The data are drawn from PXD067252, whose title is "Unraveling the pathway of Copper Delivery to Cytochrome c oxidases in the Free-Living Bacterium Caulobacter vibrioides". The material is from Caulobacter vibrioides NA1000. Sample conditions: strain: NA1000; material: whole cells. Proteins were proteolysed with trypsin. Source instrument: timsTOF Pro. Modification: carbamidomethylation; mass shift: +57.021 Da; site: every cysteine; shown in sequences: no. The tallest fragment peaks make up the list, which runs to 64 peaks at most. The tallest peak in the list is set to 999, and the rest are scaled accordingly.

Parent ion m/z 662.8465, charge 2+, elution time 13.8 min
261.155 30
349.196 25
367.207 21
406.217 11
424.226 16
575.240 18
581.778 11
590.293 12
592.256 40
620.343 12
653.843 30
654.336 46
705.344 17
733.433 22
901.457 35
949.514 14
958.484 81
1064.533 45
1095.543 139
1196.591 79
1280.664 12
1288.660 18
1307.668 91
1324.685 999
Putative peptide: KTHGPVLSEDNK
Probability correct: 99%
Other contenders: nothing close
Modified residues: none
Calculated monoisotopic mass: 1323.6783 Da
Error: +0.1 ppm
Backbone bonds with an ion: 8 of 11
Species: Caulobacter vibrioides
Neutral mass: 1323.678 Da
Order not shown by the fragments: P5-V6, S8-E9, N11-K12
Ion assignments: 261.16 y2, 349.20 b3-H2O, 367.21 b3, 406.22 b4-H2O, 424.23 b4, 575.24 y5-NH3, 590.29 y11-NH3++, 592.26 y5, 620.34 b6, 653.84 precursor-H2O++, 654.34 precursor-NH3++, 705.34 y6, 733.43 b7, 901.46 y8, 949.51 b9, 958.48 y9, 1064.53 b10, 1095.54 y10, 1196.59 y11, 1324.69 precursor